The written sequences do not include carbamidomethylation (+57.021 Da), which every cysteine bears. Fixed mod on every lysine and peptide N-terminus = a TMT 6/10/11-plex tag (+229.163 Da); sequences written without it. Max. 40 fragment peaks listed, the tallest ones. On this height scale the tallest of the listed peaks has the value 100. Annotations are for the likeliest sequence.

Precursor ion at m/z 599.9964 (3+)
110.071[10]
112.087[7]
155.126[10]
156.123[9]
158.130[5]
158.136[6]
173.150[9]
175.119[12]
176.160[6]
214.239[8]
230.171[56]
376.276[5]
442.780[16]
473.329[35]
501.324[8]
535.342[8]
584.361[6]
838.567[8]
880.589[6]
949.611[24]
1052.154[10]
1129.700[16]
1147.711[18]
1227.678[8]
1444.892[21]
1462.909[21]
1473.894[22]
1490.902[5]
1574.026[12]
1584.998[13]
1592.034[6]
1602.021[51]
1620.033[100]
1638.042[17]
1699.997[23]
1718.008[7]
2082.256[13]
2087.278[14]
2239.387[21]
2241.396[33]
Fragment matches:
376.276 y1
473.329 y2
880.589 b3
949.611 b4-H3PO4
1227.678 b6-H3PO4
110.071 immonium H
112.087 immonium R-NH3
230.171 cleaved tag
Top candidate: KHRS[Phospho]PT[Phospho]PK
Match confidence: 90%
Precursor error: +0.1 ppm; Backbone bonds with an ion: 3 of 7; From protein: Serine/arginine repetitive matrix protein 2 (SRRM2, Q9UQ35); Residues: 228-235; Protein's organism: Homo sapiens; Neutral mass: 1796.967 Da; Residues whose order the peaks leave open: K1-R3, S4-T6

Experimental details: Origin (species): Homo sapiens. Human iPSC-derived alveolar epithelial type 2 cells (iAEC2s) engineered with a doxycycline-inducible oncogenic KRAS G12D cassette were used to model the earliest events of lung adenocarcinoma initiation. Dox-exposed and vehicle-exposed cells were compared by TMT-labelled deep proteomics and phosphoproteomics; all eight samples were pooled in one TMT set, so every run holds both conditions. The sample: strain: iPSC line with NKX2-1 GFP and SFTPC tdTomato reporters; material: iPSC-derived alveolar epithelial type 2 cells; genotype: doxycycline-inducible KRAS G12D in AAVS1; extract: phosphopeptide enrichment; tmt mix: doxycycline vs vehicle. Digestion protease: trypsin. The mass spectrometer used for acquisition was Q Exactive HF-X. Note that fragments of known charge are reported as if singly charged.